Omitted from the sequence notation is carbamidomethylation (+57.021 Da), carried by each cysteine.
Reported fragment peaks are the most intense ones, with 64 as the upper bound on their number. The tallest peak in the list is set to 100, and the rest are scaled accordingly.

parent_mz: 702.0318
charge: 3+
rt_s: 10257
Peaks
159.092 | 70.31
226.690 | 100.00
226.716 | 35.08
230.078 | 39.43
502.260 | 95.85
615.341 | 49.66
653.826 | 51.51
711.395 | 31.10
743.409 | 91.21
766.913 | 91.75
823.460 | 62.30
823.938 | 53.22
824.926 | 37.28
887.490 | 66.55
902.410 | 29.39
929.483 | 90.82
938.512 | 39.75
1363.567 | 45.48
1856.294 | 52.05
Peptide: unidentified

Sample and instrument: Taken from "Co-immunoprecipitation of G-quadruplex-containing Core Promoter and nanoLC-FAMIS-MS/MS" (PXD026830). Sample: Homo sapiens. The study asks how G-quadruplex structures in core promoter DNA influence transcription by identifying nuclear proteins that bind a biotin-labeled G4-forming core promoter DNA. Pull-downs with HEK293T nuclear extract were done with or without the G4-stabilizing ligand TMPyP4 (20 µM). Biotinylated G4-containing core promoter DNA on streptavidin beads incubated with HEK293T nuclear extract ± TMPyP4; on-bead two-step trypsin digestion in urea, C18 StageTip desalting; EASY-nLC Hypersil GOLD C18, 3 h gradient, Orbitrap Exploris 480 with FAIMS Pro. Recorded for this sample: strain: HEK293T; material: nuclear extract; extract: pull-down with biotinylated G4-containing core promoter DNA; treatment: TMPyP4; dose: 20 µM. Protease used: trypsin. Fragmentation: HCD; instrument: Orbitrap Exploris 480.